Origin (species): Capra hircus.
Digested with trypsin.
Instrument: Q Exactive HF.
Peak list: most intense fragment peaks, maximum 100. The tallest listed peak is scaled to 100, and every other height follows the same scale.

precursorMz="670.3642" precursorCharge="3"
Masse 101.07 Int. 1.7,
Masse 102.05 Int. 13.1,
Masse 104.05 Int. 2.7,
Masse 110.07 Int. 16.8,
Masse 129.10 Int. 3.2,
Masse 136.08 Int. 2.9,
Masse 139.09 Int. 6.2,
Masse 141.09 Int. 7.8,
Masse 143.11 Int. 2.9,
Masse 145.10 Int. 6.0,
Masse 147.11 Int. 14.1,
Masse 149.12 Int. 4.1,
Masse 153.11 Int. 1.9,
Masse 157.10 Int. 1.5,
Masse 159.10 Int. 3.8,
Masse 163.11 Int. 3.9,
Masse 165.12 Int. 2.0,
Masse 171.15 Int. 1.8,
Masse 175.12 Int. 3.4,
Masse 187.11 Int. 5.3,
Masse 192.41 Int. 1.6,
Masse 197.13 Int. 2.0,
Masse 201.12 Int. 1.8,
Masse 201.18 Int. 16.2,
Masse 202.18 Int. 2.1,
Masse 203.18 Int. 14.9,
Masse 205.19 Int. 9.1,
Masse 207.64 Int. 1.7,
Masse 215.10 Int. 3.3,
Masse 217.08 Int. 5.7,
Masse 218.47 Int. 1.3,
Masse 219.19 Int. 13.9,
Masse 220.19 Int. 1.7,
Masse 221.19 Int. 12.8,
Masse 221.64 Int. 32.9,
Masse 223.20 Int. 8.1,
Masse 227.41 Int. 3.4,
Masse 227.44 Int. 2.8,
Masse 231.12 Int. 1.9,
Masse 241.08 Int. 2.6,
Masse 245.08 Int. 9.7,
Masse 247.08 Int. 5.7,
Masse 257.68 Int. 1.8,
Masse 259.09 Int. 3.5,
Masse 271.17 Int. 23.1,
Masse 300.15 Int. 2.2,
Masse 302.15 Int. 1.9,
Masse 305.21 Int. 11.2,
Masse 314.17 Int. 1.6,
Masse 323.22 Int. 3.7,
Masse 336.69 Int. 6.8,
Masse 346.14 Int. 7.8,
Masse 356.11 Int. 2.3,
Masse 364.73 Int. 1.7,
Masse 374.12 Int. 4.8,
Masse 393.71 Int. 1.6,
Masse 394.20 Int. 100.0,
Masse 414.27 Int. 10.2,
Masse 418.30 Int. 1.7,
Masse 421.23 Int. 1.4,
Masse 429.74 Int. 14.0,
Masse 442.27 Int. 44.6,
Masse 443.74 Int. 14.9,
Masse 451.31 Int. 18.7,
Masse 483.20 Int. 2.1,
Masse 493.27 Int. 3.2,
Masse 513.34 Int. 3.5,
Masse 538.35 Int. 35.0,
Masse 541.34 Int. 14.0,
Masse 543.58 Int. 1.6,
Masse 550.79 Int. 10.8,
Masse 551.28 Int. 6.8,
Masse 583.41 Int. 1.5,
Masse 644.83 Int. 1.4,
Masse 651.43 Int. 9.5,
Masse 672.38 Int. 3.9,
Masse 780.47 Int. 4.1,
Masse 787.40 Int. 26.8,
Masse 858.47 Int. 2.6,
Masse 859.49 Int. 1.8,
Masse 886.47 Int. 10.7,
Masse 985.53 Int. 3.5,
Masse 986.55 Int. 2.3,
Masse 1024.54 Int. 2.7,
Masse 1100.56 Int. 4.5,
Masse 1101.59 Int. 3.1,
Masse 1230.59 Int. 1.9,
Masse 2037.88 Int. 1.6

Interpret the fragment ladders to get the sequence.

Precursor (3+) at m/z 670.3642: neutral mass 2008.071 Da.

y series (read from the C-terminus; start 19.018, water plus a proton):
y1 451.31: +432.29 = K(+304.21)
y2 538.35: +87.04 = S
y3 651.43: +113.08 = L/I
y4 780.47: +129.04 = E
y6 1024.54: +244.07 = a gap that fits D + E, or M(+15.99) + P (order open)
Last y ion to whole peptide (MH+): 984.54 = a stretch that the mass alone does not identify

The b ladder begins at 1.007 (a proton) and is read from the N-terminus:
b1 442.27: +441.26 = H with the terminal +304.21
b2 541.34: +99.07 = V
b3 672.38: +131.04 = M
b4 787.40: +115.02 = D
b5 886.47: +99.07 = V
b6 985.53: +99.06 = V
b7 1100.56: +115.03 = D

The complement of y 780.47 lies 129.06 from b 1100.56: E

The matched peptide is [+304.2054]-HVMDVVDEELSK[+304.2054], calculated mass 2008.076 Da. Telling L from I takes more than these masses.

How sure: near certain, 99%
Fragment assignments: 451.31 y1; 538.35 y2; 651.43 y3; 780.47 y4; 1024.54 y6; 442.27 b1; 221.64 b1++; 541.34 b2; 271.17 b2++; 672.38 b3; 336.69 b3++; 787.40 b4; 394.20 b4++; 886.47 b5; 443.74 b5++; 985.53 b6; 493.27 b6++; 1100.56 b7; 550.79 b7++; 414.27 a1; 513.34 a2; 858.47 a5; 187.11 DV-CO internal; 201.12 LS internal; 215.10 DV internal; 217.08 DE-CO internal; 245.08 DE internal; 259.09 EE internal; 346.14 VMD internal; 102.05 imm E; 104.05 imm M; 110.07 imm H; 305.21 whole tag